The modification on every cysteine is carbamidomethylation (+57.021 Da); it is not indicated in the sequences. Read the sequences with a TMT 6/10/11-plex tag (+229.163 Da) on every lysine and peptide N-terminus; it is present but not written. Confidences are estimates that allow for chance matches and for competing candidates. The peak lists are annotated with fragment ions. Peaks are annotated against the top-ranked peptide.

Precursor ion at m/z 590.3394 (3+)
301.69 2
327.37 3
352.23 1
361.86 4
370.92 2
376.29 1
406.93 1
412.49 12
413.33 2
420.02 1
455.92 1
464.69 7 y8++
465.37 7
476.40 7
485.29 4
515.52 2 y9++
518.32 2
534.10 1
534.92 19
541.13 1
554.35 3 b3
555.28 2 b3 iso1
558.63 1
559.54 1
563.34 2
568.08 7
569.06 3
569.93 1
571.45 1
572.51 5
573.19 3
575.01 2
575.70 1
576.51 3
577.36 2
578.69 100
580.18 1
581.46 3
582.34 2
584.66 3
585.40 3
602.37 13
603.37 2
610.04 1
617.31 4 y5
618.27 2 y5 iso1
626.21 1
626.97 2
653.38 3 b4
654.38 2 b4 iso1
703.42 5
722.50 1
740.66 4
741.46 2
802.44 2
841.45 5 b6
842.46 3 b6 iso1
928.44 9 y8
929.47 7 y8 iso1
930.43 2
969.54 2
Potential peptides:
* VPQVSTPTLVEVS(fo)R - 35%

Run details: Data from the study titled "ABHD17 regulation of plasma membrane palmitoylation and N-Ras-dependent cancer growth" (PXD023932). organism=Homo sapiens. Sample details: strain: OCI-AML3; material: cells. The peptides come from proteins digested with trypsin. Frag. method: CID. Fragment masses are of low resolution, good to about 0.5 m/z.